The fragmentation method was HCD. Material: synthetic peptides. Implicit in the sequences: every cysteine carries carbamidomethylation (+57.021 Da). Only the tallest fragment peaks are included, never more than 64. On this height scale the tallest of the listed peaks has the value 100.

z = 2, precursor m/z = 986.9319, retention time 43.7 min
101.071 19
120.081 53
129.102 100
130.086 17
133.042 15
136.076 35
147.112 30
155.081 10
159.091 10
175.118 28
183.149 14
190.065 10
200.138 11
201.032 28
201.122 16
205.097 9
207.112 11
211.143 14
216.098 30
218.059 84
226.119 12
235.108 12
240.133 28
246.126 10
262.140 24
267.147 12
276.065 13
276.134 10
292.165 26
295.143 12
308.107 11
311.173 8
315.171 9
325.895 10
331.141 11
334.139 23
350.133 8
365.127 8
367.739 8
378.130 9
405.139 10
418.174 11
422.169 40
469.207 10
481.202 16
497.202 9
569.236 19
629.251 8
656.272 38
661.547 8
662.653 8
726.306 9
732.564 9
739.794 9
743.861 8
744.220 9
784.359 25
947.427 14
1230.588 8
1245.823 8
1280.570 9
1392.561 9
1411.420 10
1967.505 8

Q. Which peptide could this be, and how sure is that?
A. GCLSQFFGEYKSFCDK, 0.99

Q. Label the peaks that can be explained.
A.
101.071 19 imm Q
120.081 53 imm F
129.102 100 y_1-H2O
130.086 17 y_1-NH3
133.042 15 imm C(cam)
136.076 35 imm Y
147.112 30 y_1
155.081 10 ?
159.091 10 ?
175.118 28 ?
183.149 14 ?
190.065 10 a_2
200.138 11 ?
201.032 28 ?
201.122 16 ?
205.097 9 ?
207.112 11 ?
211.143 14 ?
216.098 30 ?
218.059 84 b_2
226.119 12 ?
235.108 12 ?
240.133 28 ?
246.126 10 ?
262.140 24 y_2
267.147 12 ?
276.065 13 ?
276.134 10 ?
292.165 26 ?
295.143 12 ?
308.107 11 ?
311.173 8 ?
315.171 9 ?
325.895 10 ?
331.141 11 b_3
334.139 23 int FGE
350.133 8 int GEY
365.127 8 ?
367.739 8 ?
378.130 9 ?
405.139 10 y_3-NH3
418.174 11 b_4
422.169 40 y_3
469.207 10 ?
481.202 16 ?
497.202 9 int FGEY
569.236 19 y_4
629.251 8 ?
656.272 38 y_5
661.547 8 ?
662.653 8 ?
726.306 9 ?
732.564 9 ?
739.794 9 ?
743.861 8 ?
744.220 9 ?
784.359 25 y_6
947.427 14 y_7
1230.588 8 ?
1245.823 8 ?
1280.570 9 y_10
1392.561 9 ?
1411.420 10 ?
1967.505 8 ?